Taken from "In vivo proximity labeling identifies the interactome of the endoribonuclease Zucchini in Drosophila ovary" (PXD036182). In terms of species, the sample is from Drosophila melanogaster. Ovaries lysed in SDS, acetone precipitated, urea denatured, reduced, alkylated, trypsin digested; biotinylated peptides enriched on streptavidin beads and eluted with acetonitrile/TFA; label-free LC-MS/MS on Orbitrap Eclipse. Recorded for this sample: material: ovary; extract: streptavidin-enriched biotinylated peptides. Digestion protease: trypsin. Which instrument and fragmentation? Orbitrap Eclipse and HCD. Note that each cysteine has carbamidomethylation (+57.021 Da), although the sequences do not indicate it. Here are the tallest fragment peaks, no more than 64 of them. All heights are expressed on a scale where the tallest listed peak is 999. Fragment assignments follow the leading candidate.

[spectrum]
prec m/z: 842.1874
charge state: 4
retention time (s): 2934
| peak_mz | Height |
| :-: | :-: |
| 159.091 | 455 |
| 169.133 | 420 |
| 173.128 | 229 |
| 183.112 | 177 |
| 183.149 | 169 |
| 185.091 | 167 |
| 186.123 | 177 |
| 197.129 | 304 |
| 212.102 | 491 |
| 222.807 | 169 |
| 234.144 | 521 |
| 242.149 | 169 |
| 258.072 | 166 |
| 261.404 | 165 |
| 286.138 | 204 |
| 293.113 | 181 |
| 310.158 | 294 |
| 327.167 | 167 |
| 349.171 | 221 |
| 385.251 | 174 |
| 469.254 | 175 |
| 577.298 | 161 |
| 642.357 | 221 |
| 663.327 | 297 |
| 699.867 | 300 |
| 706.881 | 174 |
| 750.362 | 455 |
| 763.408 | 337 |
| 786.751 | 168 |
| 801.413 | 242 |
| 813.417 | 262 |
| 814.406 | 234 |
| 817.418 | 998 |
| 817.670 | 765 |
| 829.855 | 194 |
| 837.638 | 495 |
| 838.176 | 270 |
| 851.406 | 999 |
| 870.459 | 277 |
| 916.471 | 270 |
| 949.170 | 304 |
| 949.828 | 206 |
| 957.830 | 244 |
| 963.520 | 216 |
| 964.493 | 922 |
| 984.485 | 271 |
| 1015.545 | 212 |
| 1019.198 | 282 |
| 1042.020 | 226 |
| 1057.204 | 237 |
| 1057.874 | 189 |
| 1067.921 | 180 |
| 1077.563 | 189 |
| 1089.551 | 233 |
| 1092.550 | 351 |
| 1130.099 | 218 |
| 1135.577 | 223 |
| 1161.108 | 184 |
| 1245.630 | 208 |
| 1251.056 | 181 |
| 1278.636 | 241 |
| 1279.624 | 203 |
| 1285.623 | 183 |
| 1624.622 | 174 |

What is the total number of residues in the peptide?
Number of residues: 28.

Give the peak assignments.
y8 at 851.406, y27^4 at 817.418, y9 at 964.493, y27^4+i at 817.670, y2 at 234.144, int(PN) at 212.102, y7 at 750.362, imm(W) at 159.091, a2 at 169.133, y10 at 1092.550, b2 at 197.129, b11^2 at 699.867, y6 at 663.327, y25^3 at 1019.198, b14^2 at 870.459, b19^3 at 801.413, y11 at 1278.636, y26^3 at 1057.204, y27^3 at 1089.551, y18^2 at 1042.020, y3 at 349.171, b10^2 at 642.357, int(IDG) at 286.138, y20-H2O^2 at 1161.108, int(GK) at 186.123, int(QL) at 242.149

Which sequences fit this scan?
VPNWFLNRQKDIIDGKYWQLTSSNLDSK
Estimated confidence: very high, 99%